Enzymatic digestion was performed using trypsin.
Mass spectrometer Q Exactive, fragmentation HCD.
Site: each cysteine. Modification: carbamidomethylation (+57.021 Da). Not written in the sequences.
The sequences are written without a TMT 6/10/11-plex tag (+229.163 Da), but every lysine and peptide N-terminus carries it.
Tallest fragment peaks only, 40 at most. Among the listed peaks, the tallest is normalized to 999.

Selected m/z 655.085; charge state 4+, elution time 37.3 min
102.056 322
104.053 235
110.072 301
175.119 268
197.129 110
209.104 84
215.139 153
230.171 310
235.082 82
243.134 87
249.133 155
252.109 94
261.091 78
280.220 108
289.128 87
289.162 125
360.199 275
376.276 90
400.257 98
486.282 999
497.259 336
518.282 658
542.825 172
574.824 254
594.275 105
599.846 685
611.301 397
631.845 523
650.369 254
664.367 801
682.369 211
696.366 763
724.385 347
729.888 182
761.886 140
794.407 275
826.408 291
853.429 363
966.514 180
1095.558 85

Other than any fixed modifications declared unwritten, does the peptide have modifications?
Yes. Mods: oxidation on M2 and deamidation on Q12.

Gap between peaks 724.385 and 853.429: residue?
The two peaks differ by 129.044; this matches glutamine (Q) with deamidation, residue mass 129.043.

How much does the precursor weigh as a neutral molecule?
Taking the proton mass 1.00728 off the m/z and then multiplying by 4 gives 2616.311 Da.

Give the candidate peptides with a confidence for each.
KM(+15.99)EGDLNEMEIQ(+0.98)LNHANR, firm

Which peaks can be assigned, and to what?
102.056 E immonium; 104.053 M immonium; 110.072 H immonium; 175.119 y1; 209.104 internal-HA; 215.139 internal-EI-CO; 230.171 tag ion; 243.134 internal-EI; 249.133 y4(2+); 252.109 internal-NH; 261.091 internal-EM; 289.162 y2; 360.199 y3; 497.259 y4; 518.282 b5(2+); 574.824 b6(2+); 594.275 y5-NH3; 611.301 y5; 631.845 b7(2+); 696.366 b8(2+); 724.385 y6; 761.886 b9(2+); 826.408 b10(2+); 853.429 y7; 966.514 y8; 1095.558 y9

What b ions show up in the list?
b5, b6, b7, b8, b9 and b10.